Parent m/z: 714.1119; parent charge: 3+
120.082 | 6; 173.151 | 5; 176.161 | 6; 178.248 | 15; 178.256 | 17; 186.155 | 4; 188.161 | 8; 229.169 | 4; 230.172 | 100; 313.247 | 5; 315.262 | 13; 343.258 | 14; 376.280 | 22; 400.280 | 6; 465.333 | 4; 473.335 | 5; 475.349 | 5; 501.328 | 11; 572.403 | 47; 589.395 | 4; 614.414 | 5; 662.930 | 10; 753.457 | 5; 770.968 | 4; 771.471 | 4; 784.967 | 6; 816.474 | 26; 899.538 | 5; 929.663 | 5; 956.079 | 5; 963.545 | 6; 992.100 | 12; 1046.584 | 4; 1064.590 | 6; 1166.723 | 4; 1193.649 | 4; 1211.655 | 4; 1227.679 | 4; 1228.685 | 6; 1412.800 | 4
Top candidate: [+229.1629]-IGTLSDFTFK[+229.1629]PVK[+229.1629], probability 99%
Modified residues: a TMT 6/10/11-plex tag on the N-terminus, a TMT 6/10/11-plex tag on K10 and a TMT 6/10/11-plex tag on K13; Monoisotopic mass: 2139.2912 Da; Mass error: +10.6 ppm; Explained intensity: 75%; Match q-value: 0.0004; Protein: Putative cell wall binding repeat 2-containing protein (Dhaf_4483, B8FWI6); Residues: 501-513; Taxon: Desulfitobacterium hafniense; Measured neutral mass: 2139.314 Da; Peptide ends: one end was not made by the enzyme; Order not fixed by the main ion series: S5-D6
Fragment matches: 120.082 is imm. F; 230.172 is whole tag; 315.262 is a1; 343.258 is b1; 376.280 is y1; 400.280 is b2; 465.333 is y4^2; 473.335 is a3; 475.349 is y2; 501.328 is b3; 572.403 is y3; 589.395 is y6^2; 614.414 is b4; 662.930 is y7^2; 753.457 is int FTFK[+229.1629]; 784.967 is b10^2; 816.474 is b6; 899.538 is y12^2; 929.663 is y4; 963.545 is b7; 1046.584 is b8-H2O; 1064.590 is b8; 1193.649 is b9-H2O; 1211.655 is b9

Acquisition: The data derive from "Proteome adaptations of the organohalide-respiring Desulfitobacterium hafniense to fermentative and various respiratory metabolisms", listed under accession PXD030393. Sample source (organism): Desulfitobacterium hafniense DCB-2. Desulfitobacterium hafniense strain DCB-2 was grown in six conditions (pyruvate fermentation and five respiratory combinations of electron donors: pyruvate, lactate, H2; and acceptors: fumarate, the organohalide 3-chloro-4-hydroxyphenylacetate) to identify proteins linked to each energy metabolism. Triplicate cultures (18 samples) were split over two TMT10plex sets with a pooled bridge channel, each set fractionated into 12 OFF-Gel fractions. Recorded for this sample: strain: DCB-2; material: cells; extract: OFF-Gel peptide fraction; fraction: 12. For digestion, trypsin was used. Instrument = Orbitrap Fusion Lumos; fragmentation = HCD.